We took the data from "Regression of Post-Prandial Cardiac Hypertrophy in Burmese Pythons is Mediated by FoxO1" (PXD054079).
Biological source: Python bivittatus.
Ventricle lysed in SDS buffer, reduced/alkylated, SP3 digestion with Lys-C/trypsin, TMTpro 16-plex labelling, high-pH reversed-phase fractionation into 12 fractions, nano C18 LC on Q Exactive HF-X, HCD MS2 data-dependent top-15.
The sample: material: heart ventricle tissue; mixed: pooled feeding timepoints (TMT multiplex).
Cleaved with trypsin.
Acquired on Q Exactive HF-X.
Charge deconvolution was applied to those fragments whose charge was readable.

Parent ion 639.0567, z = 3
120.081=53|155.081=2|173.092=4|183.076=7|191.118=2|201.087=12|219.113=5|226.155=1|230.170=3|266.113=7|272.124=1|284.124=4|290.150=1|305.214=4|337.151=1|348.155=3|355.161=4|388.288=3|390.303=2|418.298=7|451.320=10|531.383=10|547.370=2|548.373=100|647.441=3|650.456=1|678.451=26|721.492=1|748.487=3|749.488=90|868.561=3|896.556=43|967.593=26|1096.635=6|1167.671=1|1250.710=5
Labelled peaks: 120.081 -> imm F; 155.081 -> AT-H2O internal; 173.092 -> AT internal; 183.076 -> AE-H2O internal; 191.118 -> FA-CO internal; 201.087 -> AE internal; 219.113 -> FA internal; 272.124 -> AEA internal; 290.150 -> AFA internal; 305.214 -> intact tag; 348.155 -> FAE internal; 390.303 -> a1; 418.298 -> b1; 451.320 -> y1; 531.383 -> b2; 548.373 -> y2; 647.441 -> y3; 650.456 -> a3; 678.451 -> b3; 721.492 -> a4; 748.487 -> y4; 749.488 -> b4; 868.561 -> a5; 896.556 -> b5; 967.593 -> b6; 1096.635 -> b7; 1167.671 -> b8; 1250.710 -> b9-H2O
Suggested sequence: (tmtpro)-LLFAFAEATVPK(tmtpro)
Assignment confidence: secure, 99%
Elemental formula: C80[13C]14H149N15[15N]4O22; Precursor mass error: +0.4 ppm; Explained intensity: 95%; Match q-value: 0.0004; Source protein: Propionyl-CoA carboxylase beta chain, mitochondrial (PCCB, A0A9F2QA25); Position in protein: 415-426; Species: Python bivittatus; Precursor neutral mass: 1914.148 Da